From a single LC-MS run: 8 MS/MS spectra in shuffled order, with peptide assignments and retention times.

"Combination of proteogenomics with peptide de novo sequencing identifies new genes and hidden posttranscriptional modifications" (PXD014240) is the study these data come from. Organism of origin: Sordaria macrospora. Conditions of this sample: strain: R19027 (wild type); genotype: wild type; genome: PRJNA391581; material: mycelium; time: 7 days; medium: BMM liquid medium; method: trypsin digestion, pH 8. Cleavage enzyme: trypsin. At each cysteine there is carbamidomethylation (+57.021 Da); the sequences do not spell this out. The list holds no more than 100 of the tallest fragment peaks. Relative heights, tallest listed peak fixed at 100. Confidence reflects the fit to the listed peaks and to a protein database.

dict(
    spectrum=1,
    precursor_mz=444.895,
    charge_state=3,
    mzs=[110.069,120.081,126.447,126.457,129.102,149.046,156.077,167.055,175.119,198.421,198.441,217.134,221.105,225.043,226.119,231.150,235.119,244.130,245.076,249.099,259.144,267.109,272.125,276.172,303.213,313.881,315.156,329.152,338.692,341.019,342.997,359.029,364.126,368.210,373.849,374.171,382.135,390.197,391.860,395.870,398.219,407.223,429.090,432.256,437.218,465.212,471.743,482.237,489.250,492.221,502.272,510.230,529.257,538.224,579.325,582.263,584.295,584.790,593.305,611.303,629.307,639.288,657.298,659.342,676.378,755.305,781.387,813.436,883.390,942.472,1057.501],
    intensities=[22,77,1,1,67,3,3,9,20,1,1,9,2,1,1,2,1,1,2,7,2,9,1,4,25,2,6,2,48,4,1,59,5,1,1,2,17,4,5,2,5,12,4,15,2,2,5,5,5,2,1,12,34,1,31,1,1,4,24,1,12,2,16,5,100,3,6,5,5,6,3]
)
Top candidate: FKDEHPFEKR
Posterior probability: 99%
Assigned peaks:
mz,ion
110.069,imm H
120.081,imm F
175.119,y1
235.119,int(HP)
244.130,int(KD)
245.076,int(DE)
249.099,int(EH-H2O)
259.144,b2-NH3
267.109,int(EH)
276.172,b2
303.213,y2
329.152,b5++
338.692,y5++
364.126,int(DEH-H2O)
374.171,b3-NH3
382.135,int(DEH)
395.870,y9+++
398.219,y6-H2O++
407.223,y6++
432.256,y3
471.743,y7++
510.230,int(KDEH)
529.257,y8++
579.325,y4
584.295,y9-H2O++
584.790,y9-NH3++
593.305,y9++
629.307,a5
639.288,b5-H2O
657.298,b5
676.378,y5
813.436,y6
942.472,y7
1057.501,y8
Elution time: 3.9 minutes

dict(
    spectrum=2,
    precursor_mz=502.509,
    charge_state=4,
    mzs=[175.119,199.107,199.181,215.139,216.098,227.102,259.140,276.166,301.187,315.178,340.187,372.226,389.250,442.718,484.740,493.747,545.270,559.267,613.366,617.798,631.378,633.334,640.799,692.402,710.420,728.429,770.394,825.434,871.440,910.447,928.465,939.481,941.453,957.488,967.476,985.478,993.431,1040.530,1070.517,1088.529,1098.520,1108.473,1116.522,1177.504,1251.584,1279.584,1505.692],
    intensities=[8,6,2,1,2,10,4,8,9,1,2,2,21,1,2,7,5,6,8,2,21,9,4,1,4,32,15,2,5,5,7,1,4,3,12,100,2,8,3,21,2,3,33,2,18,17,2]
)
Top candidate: RSLFEHTGGMYPELITR
Posterior probability: 99%
Assigned peaks:
mz,ion
175.119,y1
199.107,int(PE-CO)
215.139,int(IT)
216.098,int(TGG)
227.102,int(PE)
259.140,y2-NH3
276.166,y2
340.187,int(PEL)
372.226,y3-NH3
389.250,y3
613.366,y5-H2O
631.378,y5
633.334,b5
710.420,y6-H2O
728.429,y6
770.394,b6
871.440,b7
910.447,b8-H2O
928.465,b8
957.488,a9
967.476,b9-H2O
985.478,b9
1088.529,a10
1098.520,b10-H2O
1116.522,b10
1251.584,a11
1279.584,b11
1505.692,b13
Elution time: 49.4 minutes

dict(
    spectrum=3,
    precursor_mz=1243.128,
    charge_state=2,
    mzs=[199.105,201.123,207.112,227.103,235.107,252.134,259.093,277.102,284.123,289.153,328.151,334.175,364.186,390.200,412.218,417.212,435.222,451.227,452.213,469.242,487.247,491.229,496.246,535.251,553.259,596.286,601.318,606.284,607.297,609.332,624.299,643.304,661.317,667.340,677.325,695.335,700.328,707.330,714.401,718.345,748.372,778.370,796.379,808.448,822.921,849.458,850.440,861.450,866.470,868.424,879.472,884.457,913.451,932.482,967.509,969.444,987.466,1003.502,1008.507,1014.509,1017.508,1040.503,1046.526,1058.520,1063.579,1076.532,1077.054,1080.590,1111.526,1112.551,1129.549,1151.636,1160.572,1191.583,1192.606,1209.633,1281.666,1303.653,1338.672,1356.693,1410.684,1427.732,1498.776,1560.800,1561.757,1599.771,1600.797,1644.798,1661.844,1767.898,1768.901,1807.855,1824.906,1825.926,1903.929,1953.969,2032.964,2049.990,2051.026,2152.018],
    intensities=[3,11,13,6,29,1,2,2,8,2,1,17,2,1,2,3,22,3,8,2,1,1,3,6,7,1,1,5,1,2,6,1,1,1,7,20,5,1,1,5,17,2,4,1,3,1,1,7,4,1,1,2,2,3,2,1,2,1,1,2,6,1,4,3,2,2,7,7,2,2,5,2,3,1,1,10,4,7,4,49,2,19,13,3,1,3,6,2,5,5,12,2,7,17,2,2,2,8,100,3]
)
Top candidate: AYVTPEGPATAAPVNNALKETLEE
Posterior probability: 99%
Assigned peaks:
mz,ion
199.105,int(TP)
201.123,int(VT)
207.112,a2
227.103,int(PE)
235.107,b2
259.093,y2-H2O
277.102,y2
284.123,int(PEG)
328.151,int(TPE)
334.175,b3
364.186,int(YVT)
412.218,int(PATAA)
417.212,b4-H2O
435.222,b4
452.213,int(PEGPA)
491.229,y4
553.259,int(PEGPAT)
609.332,int(PVNNAL)
643.304,b6-H2O
661.317,b6
700.328,b7-H2O
718.345,b7
748.372,y6
861.450,y7
868.424,b9-H2O
884.457,y17++
932.482,y8
987.466,b10
1017.508,y20-NH3++
1040.503,b11-H2O
1046.526,y9
1058.520,b11
1076.532,y21++
1111.526,b12-H2O
1129.549,b12
1160.572,y10
1338.672,y12-H2O
1356.693,y12
1410.684,y13-NH3
1427.732,y13
1498.776,y14
1767.898,y17
1824.906,y18
1953.969,y19
2051.026,y20
Elution time: 67.2 minutes

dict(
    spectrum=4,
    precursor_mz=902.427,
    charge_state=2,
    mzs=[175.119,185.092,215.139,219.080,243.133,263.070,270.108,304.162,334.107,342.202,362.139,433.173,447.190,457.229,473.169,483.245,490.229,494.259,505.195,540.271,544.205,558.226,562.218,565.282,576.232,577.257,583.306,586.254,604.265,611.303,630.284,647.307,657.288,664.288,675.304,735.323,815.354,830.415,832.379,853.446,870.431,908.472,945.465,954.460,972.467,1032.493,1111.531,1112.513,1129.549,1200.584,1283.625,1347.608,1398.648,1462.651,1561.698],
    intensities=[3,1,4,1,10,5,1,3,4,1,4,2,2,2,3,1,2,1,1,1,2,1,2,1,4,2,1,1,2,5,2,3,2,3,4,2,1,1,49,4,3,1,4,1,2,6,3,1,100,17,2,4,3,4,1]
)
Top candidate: LEVDM[Oxidation]APSLPASSGEER
Posterior probability: 99%
Assigned peaks:
mz,ion
175.119,y1
185.092,int(PS)
215.139,a2
219.080,int(M[Oxidation]A)
243.133,b2
263.070,int(DM[Oxidation])
304.162,y2
334.107,int(DM[Oxidation]A)
342.202,b3
362.139,int(VDM[Oxidation])
433.173,int(VDM[Oxidation]A)
457.229,b4
490.229,y4
565.282,y11++
577.257,y5
586.254,b5-H2O
604.265,b5
611.303,b6-CH4SO
647.307,a6
657.288,b6-H2O
664.288,y6
675.304,b6
735.323,y7
815.354,y8-NH3
832.379,y8
870.431,precursor-CH4SO++
908.472,b9-CH4SO
945.465,y9
954.460,b9-H2O
972.467,b9
1032.493,y10
1111.531,y11-H2O
1112.513,y11-NH3
1129.549,y11
1200.584,y12
1283.625,y13-CH4SO
1347.608,y13
1398.648,y14-CH4SO
1462.651,y14
1561.698,y15
Elution time: 44.8 minutes

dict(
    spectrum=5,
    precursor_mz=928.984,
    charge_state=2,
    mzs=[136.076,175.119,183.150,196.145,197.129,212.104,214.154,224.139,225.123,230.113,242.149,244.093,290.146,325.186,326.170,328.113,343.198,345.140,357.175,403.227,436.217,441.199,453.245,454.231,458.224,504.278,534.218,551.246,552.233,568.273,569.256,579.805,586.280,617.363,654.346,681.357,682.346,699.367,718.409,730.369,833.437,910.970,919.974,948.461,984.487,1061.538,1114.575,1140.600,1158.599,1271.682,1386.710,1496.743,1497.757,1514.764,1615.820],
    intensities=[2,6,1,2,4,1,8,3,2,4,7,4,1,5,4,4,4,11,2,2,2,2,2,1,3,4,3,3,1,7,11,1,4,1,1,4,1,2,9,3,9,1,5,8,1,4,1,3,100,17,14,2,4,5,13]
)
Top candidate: QLTQDLPIDDTLTLDR
Posterior probability: 99%
Assigned peaks:
mz,ion
175.119,y1
212.104,int(TQ-H2O)
214.154,a2
224.139,b2-H2O
225.123,b2-NH3
230.113,int(TQ)
242.149,b2
244.093,int(QD)
290.146,y2
325.186,b3-H2O
326.170,b3-NH3
343.198,b3
345.140,int(TQD)
357.175,int(QDL)
403.227,y3
441.199,int(PIDD)
453.245,b4-H2O
454.231,b4-NH3
458.224,int(LTQD)
504.278,y4
568.273,b5-H2O
569.256,b5-NH3
579.805,y10++
586.280,b5
617.363,y5
681.357,b6-H2O
682.346,b6-NH3
699.367,b6
718.409,y6
833.437,y7
919.974,precursor-H2O++
948.461,y8
1061.538,y9
1140.600,y10-H2O
1158.599,y10
1271.682,y11
1386.710,y12
1496.743,y13-H2O
1497.757,y13-NH3
1514.764,y13
1615.820,y14
Elution time: 73.1 minutes

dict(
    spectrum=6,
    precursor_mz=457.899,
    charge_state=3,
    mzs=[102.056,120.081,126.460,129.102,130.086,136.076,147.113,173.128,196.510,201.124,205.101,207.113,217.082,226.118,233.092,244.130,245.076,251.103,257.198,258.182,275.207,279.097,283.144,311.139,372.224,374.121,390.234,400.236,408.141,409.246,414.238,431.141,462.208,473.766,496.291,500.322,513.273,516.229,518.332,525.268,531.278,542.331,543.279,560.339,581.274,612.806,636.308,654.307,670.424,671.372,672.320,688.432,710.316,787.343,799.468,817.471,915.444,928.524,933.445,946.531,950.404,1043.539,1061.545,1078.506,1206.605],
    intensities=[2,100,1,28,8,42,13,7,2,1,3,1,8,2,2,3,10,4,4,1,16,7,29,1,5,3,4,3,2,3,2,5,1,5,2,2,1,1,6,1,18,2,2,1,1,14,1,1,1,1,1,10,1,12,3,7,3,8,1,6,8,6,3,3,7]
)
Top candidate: FYDEEGIKDKK
Posterior probability: 99%
Assigned peaks:
mz,ion
102.056,imm E
120.081,imm F
129.102,y1-H2O
130.086,y1-NH3
136.076,imm Y
147.113,y1
217.082,int(DE-CO)
244.130,int(KD)
245.076,int(DE)
251.103,int(YD-CO)
257.198,y2-H2O
258.182,y2-NH3
275.207,y2
279.097,int(YD)
283.144,a2
311.139,b2
372.224,y3-H2O
374.121,int(DEE)
390.234,y3
400.236,y7-H2O++
408.141,int(YDE)
409.246,y7++
414.238,int(GIKD)
431.141,int(DEEG)
473.766,y8++
500.322,y4-H2O
518.332,y4
531.278,y9++
612.806,y10++
670.424,y6-H2O
688.432,y6
799.468,y7-H2O
817.471,y7
928.524,y8-H2O
946.531,y8
1043.539,y9-H2O
1061.545,y9
1206.605,y10-H2O
Elution time: 8.7 minutes

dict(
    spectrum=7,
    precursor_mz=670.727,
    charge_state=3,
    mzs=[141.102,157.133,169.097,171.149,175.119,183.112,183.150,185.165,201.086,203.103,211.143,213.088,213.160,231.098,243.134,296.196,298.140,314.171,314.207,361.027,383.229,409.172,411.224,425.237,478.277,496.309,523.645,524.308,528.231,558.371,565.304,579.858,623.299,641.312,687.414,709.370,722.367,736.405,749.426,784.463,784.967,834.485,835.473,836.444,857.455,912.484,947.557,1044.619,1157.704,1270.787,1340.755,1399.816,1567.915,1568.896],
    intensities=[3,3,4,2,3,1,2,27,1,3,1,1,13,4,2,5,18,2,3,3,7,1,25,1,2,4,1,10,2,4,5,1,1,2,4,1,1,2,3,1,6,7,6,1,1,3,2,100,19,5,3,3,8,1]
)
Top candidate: LVTEPAEIIPLFEAALKR
Posterior probability: 99%
Assigned peaks:
mz,ion
141.102,int(PA-CO)
169.097,int(PA)
175.119,y1
183.150,int(IP-CO)
185.165,a2
201.086,int(AE)
203.103,int(TE-CO)
211.143,int(IP)
213.088,int(TE-H2O)
213.160,b2
231.098,int(TE)
243.134,int(EI)
296.196,b3-H2O
298.140,int(EPA)
314.171,int(AEI)
314.207,b3
411.224,int(PAEI)
425.237,b4-H2O
524.308,int(PAEII)
558.371,y5
687.414,y6
722.367,b7-H2O
784.463,y14++
834.485,y7
1044.619,y9
1157.704,y10
1270.787,y11
1567.915,y14
Elution time: 95.4 minutes

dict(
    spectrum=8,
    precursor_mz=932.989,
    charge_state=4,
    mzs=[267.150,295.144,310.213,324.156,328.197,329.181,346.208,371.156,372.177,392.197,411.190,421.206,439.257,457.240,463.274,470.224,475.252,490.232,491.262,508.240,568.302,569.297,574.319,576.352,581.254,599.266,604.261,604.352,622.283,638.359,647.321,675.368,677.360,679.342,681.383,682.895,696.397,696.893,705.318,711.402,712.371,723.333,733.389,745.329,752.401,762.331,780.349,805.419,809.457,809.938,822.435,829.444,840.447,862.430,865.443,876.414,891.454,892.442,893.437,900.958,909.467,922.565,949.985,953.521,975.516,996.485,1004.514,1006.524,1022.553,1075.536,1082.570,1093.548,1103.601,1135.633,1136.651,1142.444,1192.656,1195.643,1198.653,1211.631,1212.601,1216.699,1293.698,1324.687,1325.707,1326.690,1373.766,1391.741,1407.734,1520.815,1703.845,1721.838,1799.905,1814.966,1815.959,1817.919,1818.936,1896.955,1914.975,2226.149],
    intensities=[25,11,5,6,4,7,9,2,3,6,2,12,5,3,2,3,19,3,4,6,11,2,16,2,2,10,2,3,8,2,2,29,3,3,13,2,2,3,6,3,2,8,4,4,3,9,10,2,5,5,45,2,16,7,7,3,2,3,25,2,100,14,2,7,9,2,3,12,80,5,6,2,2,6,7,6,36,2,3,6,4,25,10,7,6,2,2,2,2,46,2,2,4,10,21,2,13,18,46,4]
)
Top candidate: FFPVLEEIKLPDGTVEPPPESNTGILSFTVEQAK
Posterior probability: 99%
Assigned peaks:
mz,ion
267.150,a2
295.144,b2
310.213,int(PVL)
324.156,int(EPP)
328.197,y3-H2O
329.181,y3-NH3
346.208,y3
371.156,int(PDGT)
372.177,int(LEE)
392.197,b3
411.190,int(PPES)
421.206,int(EPPP)
439.257,int(PVLE)
457.240,y4-H2O
470.224,int(PDGTV)
475.252,y4
491.262,b4
508.240,int(PPPES)
574.319,y5
576.352,a5
599.266,int(PDGTVE)
604.352,b5
622.283,int(PPPESN)
638.359,y12-H2O++
675.368,y6
681.383,int(PVLEEI)
733.389,b6
805.419,y7-NH3
822.435,y7
862.430,b7
891.454,y8-H2O
892.442,y8-NH3
900.958,y17-NH3++
909.467,y8
975.516,b8
1022.553,y9
1103.601,b9
1135.633,y10
1192.656,y11
1216.699,b10
1293.698,y12
1407.734,y13
1703.845,y16-NH3
1799.905,y17-H2O
1814.966,b16
1815.959,b16 isotope
1817.919,y17
1896.955,y18-H2O
1914.975,y18
2226.149,y21-H2O
Elution time: 102.9 minutes